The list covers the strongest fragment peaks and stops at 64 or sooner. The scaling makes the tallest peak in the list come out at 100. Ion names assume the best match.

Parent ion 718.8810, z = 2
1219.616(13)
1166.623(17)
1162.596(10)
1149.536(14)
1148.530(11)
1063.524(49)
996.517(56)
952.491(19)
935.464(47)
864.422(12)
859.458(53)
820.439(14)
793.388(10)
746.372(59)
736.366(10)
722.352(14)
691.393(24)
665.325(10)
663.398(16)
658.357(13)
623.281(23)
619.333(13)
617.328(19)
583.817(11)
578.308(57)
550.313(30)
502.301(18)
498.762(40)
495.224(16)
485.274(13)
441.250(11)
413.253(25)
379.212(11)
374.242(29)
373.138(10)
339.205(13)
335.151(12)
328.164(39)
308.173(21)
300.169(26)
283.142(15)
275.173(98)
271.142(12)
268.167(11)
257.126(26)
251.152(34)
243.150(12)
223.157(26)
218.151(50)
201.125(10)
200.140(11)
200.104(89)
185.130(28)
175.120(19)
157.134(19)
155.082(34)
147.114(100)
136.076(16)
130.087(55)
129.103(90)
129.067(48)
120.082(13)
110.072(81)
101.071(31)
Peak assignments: 147.114 -> y_1; 218.151 -> y_2; 275.173 -> y_3; 374.242 -> y_4; 502.301 -> y_5; 617.328 -> y_6; 746.372 -> y_7; 859.458 -> y_8; 996.517 -> y_9; 498.762 -> y_9++; 1166.623 -> y_11; 583.817 -> y_11++; 619.333 -> y_12++; 129.067 -> b_2; 200.104 -> b_3; 271.142 -> b_4; 328.164 -> b_5; 441.250 -> b_6; 578.308 -> b_7; 691.393 -> b_8; 820.439 -> b_9; 935.464 -> b_10; 1063.524 -> b_11; 1162.596 -> b_12; 1219.616 -> b_13; 129.103 -> y_1-H2O; 130.087 -> y_1-NH3; 200.140 -> y_2-H2O; 201.125 -> y_2-NH3; 485.274 -> y_5-NH3; 101.071 -> a_2; 300.169 -> a_5; 413.253 -> a_6; 550.313 -> a_7; 663.398 -> a_8; 223.157 -> LH-CO internal; 251.152 -> LH internal; 257.126 -> GAAG internal; 308.173 -> GLH internal; 373.138 -> EDQ internal; 379.212 -> AGLH internal; 495.224 -> HIED internal; 110.072 -> H immonium
Leading candidate: AGAAGLHIEDQVGAK
Est. probability: 99%
Modifications: none | Explained intensity: 82% | Cleavages seen: 13 of 14 | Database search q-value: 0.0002 | Order not shown by the fragments: A1-G2

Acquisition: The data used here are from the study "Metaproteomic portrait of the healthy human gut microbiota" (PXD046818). The sample: organism: human gut metagenome; material: feces; clinical group: healthy. Digestion of the proteins employed trypsin. The instrument was orbitrap, and the fragmentation method was HCD.